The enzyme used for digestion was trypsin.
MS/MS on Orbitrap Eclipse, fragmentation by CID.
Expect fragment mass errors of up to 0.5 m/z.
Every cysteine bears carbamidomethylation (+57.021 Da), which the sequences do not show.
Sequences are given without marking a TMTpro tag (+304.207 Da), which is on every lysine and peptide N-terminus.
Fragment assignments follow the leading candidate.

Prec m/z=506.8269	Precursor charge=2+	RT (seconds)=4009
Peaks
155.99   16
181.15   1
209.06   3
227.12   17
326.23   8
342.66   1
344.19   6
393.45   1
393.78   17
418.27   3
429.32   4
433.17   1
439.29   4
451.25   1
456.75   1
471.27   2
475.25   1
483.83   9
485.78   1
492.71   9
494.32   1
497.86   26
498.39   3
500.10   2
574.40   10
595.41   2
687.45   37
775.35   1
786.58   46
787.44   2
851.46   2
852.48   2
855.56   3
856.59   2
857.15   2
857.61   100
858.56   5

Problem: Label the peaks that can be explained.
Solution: 155.99 is y1 +H, 227.12 is y2 +A, 326.23 is y3 +V, 439.29 is y4 +I, 595.41 is y6 +GV, 418.27 is b1 +I, 574.40 is b3 +GV, 687.45 is b4 +I, 786.58 is b5 +V, 857.61 is b6 +A, 209.06 is y2-18, 497.86 is parent-18^2+, 787.44 is b5 13C, 858.56 is b6 13C

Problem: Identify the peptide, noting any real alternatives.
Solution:
1. IGVIVAH, near certain, 99%